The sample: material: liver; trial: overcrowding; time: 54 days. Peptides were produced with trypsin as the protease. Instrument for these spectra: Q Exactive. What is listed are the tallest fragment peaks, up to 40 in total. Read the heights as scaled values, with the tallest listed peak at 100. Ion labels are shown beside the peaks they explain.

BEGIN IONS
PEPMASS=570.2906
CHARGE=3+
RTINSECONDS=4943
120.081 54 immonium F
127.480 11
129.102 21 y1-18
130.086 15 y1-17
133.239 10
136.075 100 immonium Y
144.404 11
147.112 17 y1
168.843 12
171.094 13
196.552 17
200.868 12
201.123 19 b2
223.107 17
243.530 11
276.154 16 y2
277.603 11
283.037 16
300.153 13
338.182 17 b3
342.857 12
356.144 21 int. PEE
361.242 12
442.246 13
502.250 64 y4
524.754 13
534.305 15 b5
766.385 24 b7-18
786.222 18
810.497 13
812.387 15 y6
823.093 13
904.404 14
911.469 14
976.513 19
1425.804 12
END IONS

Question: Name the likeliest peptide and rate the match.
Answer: VTHPVYSLYFPEEK
Conf.: very strong, 99%

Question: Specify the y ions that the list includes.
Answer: y1, y2, y4 and y6.